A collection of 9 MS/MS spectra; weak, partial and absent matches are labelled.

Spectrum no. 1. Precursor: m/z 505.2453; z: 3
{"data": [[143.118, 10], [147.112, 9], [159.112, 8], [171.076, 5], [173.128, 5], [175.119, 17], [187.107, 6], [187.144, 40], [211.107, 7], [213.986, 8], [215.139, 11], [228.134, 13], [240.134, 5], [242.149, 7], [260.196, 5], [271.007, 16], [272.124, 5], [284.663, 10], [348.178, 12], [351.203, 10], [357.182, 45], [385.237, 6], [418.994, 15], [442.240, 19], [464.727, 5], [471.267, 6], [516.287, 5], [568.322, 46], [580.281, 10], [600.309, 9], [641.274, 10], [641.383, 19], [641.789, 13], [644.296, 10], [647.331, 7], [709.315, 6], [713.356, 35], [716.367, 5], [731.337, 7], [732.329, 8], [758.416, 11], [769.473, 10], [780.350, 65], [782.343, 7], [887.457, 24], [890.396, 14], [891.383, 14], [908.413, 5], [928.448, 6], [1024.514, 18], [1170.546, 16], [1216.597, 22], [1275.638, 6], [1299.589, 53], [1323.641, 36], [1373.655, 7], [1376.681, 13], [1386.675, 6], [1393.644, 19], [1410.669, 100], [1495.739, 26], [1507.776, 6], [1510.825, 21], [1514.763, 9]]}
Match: TLENQSH(cam)ETLER
P(correct): 0.40
Other possibilities: none close
Annotation:
175.119	y1
647.331	y5
928.448	y7
464.727	y7++
1170.546	y9
1299.589	y10
215.139	b2
641.789	y10-NH3++
187.144	a2

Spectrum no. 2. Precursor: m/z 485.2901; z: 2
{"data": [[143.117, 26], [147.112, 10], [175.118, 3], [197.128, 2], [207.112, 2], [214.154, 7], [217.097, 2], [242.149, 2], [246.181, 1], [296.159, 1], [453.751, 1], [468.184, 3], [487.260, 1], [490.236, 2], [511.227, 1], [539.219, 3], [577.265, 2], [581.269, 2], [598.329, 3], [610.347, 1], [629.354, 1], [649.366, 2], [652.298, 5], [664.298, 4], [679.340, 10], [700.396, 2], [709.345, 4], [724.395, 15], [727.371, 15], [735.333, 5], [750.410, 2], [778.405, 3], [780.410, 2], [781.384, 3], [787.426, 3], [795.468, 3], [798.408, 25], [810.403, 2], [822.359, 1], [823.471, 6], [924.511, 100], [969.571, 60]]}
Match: no peptide assigned

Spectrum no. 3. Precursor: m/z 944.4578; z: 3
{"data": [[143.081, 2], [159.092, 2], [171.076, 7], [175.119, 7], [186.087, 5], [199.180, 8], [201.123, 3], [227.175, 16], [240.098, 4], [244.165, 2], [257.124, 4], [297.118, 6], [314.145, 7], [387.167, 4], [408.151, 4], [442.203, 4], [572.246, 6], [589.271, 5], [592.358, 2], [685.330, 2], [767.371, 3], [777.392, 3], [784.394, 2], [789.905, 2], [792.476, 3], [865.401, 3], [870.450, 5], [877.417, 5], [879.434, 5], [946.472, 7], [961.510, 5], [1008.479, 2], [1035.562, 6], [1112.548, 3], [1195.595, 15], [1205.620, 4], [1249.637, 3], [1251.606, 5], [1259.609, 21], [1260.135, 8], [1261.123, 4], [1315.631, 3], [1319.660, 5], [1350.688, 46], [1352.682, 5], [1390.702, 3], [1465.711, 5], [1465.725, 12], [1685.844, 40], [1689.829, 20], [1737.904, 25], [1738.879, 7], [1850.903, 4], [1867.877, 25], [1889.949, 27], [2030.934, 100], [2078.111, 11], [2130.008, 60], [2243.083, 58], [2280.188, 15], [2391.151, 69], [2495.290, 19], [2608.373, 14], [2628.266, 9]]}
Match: ANQQFLVYC(cam)EIDGSGNGWTVFQK(me)R
P(correct): 0.85
Other possibilities: none close
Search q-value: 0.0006 | From protein: Fibrinogen gamma chain (FGG, P02679) | Taxon: Homo sapiens
Annotation:
175.119	y1
592.358	y4
792.476	y6
1035.562	y8
1350.688	y12
1465.725	y13
789.905	y14++
1867.877	y16
2030.934	y17
2130.008	y18
2243.083	y19
1195.595	y20++
1259.609	y21++
186.087	b2
314.145	b3
442.203	b4
589.271	b5
1689.829	y15-H2O
2628.266	y22-H2O
297.118	b3-NH3
572.246	b5-NH3
685.330	b6-NH3
784.394	b7-NH3
946.472	b8-H2O
201.123	internal TV
257.124	internal QQ
159.092	immonium W

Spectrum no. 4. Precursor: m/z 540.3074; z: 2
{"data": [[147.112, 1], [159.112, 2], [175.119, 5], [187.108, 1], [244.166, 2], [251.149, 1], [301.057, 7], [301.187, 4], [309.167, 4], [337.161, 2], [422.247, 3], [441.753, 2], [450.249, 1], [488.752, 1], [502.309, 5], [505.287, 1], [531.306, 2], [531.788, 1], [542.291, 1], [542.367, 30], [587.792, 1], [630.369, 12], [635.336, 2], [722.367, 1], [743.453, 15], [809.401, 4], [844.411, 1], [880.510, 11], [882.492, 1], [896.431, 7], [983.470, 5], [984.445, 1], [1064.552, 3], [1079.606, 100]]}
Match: AGAHLQGGAK(me)R
P(correct): 0.85
Other possibilities: none close
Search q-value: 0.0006 | From protein: Glyceraldehyde-3-phosphate dehydrogenase (GAPDH, P04406) | Taxon: Homo sapiens
Annotation:
175.119	y1
502.309	y5
630.369	y6
743.453	y7
880.510	y8
337.161	b4
450.249	b5
309.167	a4
531.306	p-H2O++
531.788	p-NH3++
1079.606	p

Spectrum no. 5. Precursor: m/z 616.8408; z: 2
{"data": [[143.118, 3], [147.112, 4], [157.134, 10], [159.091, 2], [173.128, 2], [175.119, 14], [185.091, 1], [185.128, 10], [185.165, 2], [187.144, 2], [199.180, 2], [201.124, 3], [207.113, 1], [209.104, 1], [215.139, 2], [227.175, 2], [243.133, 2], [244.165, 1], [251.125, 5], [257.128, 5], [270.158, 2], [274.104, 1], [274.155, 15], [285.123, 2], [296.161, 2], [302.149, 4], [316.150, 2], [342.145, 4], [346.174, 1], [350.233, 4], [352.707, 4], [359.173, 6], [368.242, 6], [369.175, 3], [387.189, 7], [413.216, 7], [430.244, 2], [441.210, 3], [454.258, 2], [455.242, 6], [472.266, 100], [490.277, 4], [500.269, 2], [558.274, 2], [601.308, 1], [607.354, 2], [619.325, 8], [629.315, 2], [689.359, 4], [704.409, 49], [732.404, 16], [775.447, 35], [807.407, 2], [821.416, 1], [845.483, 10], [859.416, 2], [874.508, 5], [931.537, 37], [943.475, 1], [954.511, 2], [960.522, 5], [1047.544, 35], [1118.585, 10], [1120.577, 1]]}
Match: (+26)-QFGVAPFTIAR
P(correct): 0.70
Other possibilities: none close
Annotation:
175.119	y1
607.354	y5
704.409	y6
352.707	y6++
775.447	y7
874.508	y8
931.537	y9
302.149	b2
359.173	b3
285.123	b2-NH3
342.145	b3-NH3
441.210	b4-NH3
274.155	a2
346.174	internal PFT

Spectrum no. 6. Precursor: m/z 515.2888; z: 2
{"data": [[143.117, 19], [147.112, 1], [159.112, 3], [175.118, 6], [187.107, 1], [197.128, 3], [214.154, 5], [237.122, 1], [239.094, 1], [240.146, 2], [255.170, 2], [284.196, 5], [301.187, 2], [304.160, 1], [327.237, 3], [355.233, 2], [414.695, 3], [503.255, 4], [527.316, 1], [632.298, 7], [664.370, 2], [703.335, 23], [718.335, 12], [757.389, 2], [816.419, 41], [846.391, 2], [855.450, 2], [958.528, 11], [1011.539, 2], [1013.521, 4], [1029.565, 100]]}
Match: AK(me)LAEQAER
P(correct): 0.90
Other possibilities: none close
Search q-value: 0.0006
Annotation:
175.118	y1
304.160	y2
503.255	y4
632.298	y5
703.335	y6
816.419	y7
958.528	y8
214.154	b2
327.237	b3
527.316	b5
855.450	b8
197.128	b2-NH3
1029.565	p

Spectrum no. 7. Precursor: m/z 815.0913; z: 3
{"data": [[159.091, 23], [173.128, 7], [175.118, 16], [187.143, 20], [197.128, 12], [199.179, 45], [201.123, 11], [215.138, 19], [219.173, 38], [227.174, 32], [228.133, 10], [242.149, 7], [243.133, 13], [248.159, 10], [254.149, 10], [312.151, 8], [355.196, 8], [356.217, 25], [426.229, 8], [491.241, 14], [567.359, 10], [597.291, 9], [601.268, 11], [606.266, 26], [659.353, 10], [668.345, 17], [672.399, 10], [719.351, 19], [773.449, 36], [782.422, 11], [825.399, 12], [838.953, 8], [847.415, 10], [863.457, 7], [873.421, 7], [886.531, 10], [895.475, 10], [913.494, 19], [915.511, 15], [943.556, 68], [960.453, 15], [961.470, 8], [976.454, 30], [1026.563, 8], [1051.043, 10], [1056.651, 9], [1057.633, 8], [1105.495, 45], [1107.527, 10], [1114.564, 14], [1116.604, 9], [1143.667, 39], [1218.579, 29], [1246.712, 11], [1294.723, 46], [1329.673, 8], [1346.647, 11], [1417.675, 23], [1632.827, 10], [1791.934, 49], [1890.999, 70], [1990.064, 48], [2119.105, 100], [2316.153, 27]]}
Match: ASITALEAK(fo)IAQLEEQLDNETK
P(correct): 0.90
Other possibilities: none close
From protein: Myosin-9 (MYH9, P35579) | Taxon: Homo sapiens
Annotation:
248.159	y2
491.241	y4
606.266	y5
719.351	y6
847.415	y7
976.454	y8
1105.495	y9
1218.579	y10
1346.647	y11
1417.675	y12
913.494	b9
1026.563	b10
254.149	b3-H2O
355.196	b4-H2O
426.229	b5-H2O
895.475	b9-H2O

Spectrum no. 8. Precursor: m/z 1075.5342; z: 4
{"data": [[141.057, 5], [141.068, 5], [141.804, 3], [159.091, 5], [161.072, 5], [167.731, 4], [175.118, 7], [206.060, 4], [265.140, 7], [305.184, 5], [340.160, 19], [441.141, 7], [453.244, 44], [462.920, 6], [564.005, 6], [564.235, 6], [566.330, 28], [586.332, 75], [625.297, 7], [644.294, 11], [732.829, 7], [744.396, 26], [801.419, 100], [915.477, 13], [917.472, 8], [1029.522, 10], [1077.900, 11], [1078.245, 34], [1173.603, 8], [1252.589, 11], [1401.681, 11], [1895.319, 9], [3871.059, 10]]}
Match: (+26)-QGQIIYNWQGAQSTQDEVAASAILTAQLDEELGGTPVQSR
P(correct): 0.40
Other possibilities: none close
Annotation:
175.118	y1
586.332	y5
744.396	y7
801.419	y8
340.160	b3
453.244	b4
566.330	b5
159.091	immonium W

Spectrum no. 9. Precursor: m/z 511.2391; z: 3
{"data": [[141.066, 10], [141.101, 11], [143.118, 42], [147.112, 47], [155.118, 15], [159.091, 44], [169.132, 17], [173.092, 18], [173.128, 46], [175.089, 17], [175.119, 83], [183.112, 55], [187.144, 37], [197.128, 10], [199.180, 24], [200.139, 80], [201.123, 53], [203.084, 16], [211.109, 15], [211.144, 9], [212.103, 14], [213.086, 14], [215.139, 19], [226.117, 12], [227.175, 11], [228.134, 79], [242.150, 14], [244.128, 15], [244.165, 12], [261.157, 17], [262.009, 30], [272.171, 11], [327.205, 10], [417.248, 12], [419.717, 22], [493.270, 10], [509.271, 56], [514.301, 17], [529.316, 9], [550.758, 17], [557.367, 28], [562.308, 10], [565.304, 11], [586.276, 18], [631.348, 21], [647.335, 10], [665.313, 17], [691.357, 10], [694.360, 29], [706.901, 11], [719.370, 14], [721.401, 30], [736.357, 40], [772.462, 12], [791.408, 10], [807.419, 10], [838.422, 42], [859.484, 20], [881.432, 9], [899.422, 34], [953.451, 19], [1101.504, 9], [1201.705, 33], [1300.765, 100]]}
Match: MAGTAFDFENMK(me)R
P(correct): 0.85
Other possibilities: none close
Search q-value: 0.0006 | From protein: Rab GDP dissociation inhibitor alpha (GDI1, P31150) | Taxon: Homo sapiens
Annotation:
175.119	y1
562.308	y4
691.357	y5
838.422	y6
419.717	y6++
953.451	y7
550.758	y8++
586.276	y9++
665.313	y11++
203.084	b2
175.089	a2

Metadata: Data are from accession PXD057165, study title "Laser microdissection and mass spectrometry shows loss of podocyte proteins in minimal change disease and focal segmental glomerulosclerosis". Biological source: Homo sapiens. The enzyme used for digestion was trypsin. Analysis was carried out on Q Exactive.